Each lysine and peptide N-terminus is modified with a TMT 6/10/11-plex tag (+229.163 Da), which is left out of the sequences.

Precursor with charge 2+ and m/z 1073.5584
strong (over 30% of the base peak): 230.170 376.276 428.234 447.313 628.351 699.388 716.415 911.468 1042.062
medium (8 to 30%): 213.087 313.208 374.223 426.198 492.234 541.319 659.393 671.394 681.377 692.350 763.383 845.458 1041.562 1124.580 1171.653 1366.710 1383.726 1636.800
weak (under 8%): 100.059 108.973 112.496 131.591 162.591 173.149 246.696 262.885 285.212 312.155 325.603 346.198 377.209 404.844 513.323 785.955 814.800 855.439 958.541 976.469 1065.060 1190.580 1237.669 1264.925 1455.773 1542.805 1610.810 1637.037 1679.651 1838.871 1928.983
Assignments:
ion	m/z
y1 +K	376.276
y2 +A	447.313
y4 +PD	659.393
y5 +G	716.415
y6 +E	845.458
y7 +I	958.541
y9 +VN	1171.653
y11 +PD	1383.726
b1 +M(ox)	377.209
b2 +D	492.234
b4 +IS	692.350
b5 +A	763.383
y5-NH3	699.388
y11-NH3	1366.710
b2-CH4SO	428.234
b3-CH4SO	541.319
b4-CH4SO	628.351
b7-CH4SO	911.468
b9-CH4SO	1124.580
b10-CH4SO	1237.669
precursor-CH4SO++	1041.562
PDV internal	312.155
PDVN internal	426.198
whole tag	230.170
Candidate sequences:
- M(ox)DISAPDVNIEGPDAK, 0.99
Modifications: oxidation on M1; Error: -0.3 ppm; Bond coverage: 11 of 15; Protein: AHNAK nucleoprotein (AHNAK, A0A8C0MJ24); Organism: Canis lupus; Measured neutral mass: 2145.102 Da

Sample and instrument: Biological source: Canis lupus familiaris. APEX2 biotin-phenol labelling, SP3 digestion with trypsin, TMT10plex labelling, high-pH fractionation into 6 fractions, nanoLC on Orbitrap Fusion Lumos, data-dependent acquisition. The sample: strain: MDCK-II. Proteolytic enzyme: trypsin. Instrument of acquisition: Orbitrap Fusion Lumos.